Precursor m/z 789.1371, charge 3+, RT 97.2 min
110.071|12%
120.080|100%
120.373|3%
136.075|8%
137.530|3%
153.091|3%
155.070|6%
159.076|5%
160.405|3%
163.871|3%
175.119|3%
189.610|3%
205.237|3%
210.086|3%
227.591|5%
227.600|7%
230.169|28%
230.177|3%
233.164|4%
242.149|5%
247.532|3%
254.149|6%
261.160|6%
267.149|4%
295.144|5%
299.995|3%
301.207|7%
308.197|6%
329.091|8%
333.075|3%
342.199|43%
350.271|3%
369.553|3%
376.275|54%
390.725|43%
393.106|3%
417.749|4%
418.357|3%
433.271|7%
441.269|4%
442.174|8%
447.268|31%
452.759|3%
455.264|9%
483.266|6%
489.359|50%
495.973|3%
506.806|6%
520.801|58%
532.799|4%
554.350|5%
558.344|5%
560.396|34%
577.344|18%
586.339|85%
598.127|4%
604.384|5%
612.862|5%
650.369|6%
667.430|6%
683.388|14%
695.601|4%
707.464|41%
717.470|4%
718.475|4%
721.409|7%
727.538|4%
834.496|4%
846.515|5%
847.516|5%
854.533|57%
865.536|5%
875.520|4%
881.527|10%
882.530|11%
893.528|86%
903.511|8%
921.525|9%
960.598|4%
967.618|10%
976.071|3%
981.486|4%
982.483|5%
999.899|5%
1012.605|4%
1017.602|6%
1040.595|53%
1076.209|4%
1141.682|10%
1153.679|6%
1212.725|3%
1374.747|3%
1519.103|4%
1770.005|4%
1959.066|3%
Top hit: [TMT6plex]-AVGEPPLFLASSIFFAIK[TMT6plex]
Assignment confidence: almost certain
Calculated mass: 2364.3863 Da
Mass error: +1.3 ppm
Bonds covered: 13 of 17
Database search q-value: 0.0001
Source protein: Xanthine dehydrogenase/oxidase (Xdh, Q00519)
Taxon: Mus musculus
Matched peaks:
immonium F 120.080
internal AS 159.076
intact tag 230.169
internal LF-28 233.164
internal LF 261.160
internal FF-28 267.149
internal FF 295.144
b1 301.207
internal PPL 308.197
y1 376.275
internal PPLF 455.264
y2 489.359
a4 558.344
y3 560.396
b4 586.339
b5 683.388
y4 707.464
y5 854.533
a7 865.536
b7-18 875.520
y14-18^2 881.527
b7 893.528
y6 967.618
a8 1012.605
b8 1040.595
y8 1141.682
b9 1153.679
y9 1212.725

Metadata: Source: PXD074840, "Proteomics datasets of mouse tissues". Sample origin: Mus musculus. Conditions of this sample: strain: C57BL/6N; sex: male and female mixed in TMT set. The digestion used trypsin. The spectra come from Orbitrap Exploris 240, and fragmentation was by HCD.